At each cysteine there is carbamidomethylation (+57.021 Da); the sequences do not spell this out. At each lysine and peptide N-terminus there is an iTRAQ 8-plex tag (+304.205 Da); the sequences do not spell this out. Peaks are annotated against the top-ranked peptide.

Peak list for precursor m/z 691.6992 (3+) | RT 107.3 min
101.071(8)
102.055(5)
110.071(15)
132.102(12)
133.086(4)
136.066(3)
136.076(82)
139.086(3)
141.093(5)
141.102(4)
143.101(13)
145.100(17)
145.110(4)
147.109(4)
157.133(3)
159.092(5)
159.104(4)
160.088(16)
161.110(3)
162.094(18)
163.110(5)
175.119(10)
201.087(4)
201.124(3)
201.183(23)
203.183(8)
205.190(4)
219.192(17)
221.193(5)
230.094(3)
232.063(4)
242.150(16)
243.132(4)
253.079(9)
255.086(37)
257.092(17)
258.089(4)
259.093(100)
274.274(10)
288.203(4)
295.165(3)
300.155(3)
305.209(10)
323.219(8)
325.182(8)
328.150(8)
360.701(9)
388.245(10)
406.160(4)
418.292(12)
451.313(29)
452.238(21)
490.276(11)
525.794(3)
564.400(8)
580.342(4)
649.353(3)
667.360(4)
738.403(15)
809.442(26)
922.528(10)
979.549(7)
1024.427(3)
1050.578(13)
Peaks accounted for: 136.076 immonium Y, 809.442 b_5, 242.150 internal AIG, 738.403 b_4, 1050.578 b_8, 132.102 y_1, 305.209 tag ion, 922.528 b_6, 101.071 immonium Q, 979.549 b_7, 102.055 immonium E, 580.342 b_2, 667.360 b_3, 649.353 b_3-18, 295.165 y_2
Best hit: FQSAAIGALQEASEAYL, probability 99%
Monoisotopic mass: 2072.0733 Da; Mass error: +1.2 ppm; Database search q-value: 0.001; Measured neutral mass: 2072.076 Da; Peptide ends: one end was not made by the enzyme; Order not shown by the fragments: F1-Q2, L9-A15

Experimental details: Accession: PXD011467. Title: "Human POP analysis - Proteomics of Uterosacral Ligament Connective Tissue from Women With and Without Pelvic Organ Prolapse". The origin of the sample is Homo sapiens. Conditions of this sample: material: uterosacral ligament connective tissue. Proteins were subjected to digestion with trypsin. The peptides were measured on Q Exactive.